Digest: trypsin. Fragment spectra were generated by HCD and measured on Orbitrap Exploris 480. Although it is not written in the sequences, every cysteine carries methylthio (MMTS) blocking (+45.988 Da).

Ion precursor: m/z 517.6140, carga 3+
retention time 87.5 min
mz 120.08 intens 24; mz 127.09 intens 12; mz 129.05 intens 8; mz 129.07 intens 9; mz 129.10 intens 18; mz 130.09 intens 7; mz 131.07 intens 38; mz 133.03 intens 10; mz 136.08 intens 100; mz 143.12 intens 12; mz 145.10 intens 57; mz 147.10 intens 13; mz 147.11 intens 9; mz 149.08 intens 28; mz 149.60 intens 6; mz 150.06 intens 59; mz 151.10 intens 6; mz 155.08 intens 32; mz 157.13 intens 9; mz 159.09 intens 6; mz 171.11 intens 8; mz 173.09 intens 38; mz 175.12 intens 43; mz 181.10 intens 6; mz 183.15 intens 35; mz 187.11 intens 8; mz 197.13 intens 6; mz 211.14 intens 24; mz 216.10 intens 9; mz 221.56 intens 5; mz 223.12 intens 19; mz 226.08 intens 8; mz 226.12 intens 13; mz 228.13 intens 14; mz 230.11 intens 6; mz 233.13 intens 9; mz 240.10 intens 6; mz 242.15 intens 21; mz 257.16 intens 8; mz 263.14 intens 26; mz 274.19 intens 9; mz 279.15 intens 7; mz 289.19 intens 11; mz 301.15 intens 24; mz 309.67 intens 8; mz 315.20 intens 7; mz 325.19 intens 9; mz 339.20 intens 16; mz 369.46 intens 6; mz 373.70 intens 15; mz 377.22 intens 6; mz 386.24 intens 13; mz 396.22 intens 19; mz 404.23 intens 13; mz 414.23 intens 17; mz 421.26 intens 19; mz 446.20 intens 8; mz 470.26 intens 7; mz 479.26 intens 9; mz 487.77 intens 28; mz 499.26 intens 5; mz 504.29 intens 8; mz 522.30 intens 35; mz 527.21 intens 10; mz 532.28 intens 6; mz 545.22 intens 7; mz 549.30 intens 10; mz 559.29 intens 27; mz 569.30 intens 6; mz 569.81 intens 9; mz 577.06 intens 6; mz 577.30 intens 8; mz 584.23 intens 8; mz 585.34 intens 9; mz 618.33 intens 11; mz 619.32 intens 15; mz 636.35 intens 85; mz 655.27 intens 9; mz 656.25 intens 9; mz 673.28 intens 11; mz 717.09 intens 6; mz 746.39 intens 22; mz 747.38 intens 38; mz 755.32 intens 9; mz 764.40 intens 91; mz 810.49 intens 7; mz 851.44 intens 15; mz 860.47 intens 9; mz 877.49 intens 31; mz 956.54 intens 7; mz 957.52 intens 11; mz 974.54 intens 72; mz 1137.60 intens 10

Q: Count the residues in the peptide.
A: 14 amino acid residues.

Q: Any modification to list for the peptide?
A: The answer is no.

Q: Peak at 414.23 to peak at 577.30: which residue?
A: Between the peaks lies a gap of 163.07, matching tyrosine (Y), for which the residue mass is 163.06.

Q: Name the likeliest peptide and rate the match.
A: ATAGIYPLQNTFVR
Match probability: 0.99

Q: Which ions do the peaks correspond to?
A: {"imm. F": 120.08, "int(AG)": 129.07, "imm. Y": 136.08, "int(GI-CO)": 143.12, "a(2)": 145.10, "b(2)-H2O": 155.08, "int(GI)": 171.11, "b(2)": 173.09, "y(1)": 175.12, "int(PL-CO)": 183.15, "int(PL)": 211.14, "int(NT)": 216.10, "b(3)-H2O": 226.12, "int(TAG)": 230.11, "int(LQ)": 242.15, "y(2)-NH3": 257.16, "y(2)": 274.19, "b(4)": 301.15, "y(5)-H2O²⁺": 309.67, "int(PLQ)": 339.20, "y(6)-H2O²⁺": 373.70, "a(5)": 386.24, "b(5)-H2O": 396.22, "y(3)-NH3": 404.23, "b(5)": 414.23, "y(3)": 421.26, "y(8)-NH3²⁺": 479.26, "y(8)²⁺": 487.77, "y(4)-H2O": 504.29, "y(4)": 522.30, "a(6)": 549.30, "b(6)-H2O": 559.29, "y(9)²⁺": 569.30, "b(6)": 577.30, "y(5)-H2O": 618.33, "y(5)-NH3": 619.32, "y(5)": 636.35, "y(6)-H2O": 746.39, "y(6)-NH3": 747.38, "y(6)": 764.40, "y(7)-NH3": 860.47, "y(7)": 877.49, "y(8)-NH3": 957.52, "y(8)": 974.54, "y(9)": 1137.60}

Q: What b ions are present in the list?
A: b2, b4, b5 and b6.

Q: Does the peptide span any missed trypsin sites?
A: Count: 0.

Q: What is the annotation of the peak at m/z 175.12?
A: m/z: 175.12 | Ion: y(1) | Description: the last residue (R), charge 1+

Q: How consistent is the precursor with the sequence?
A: The expected m/z is 517.6157, making the error -3.3 ppm.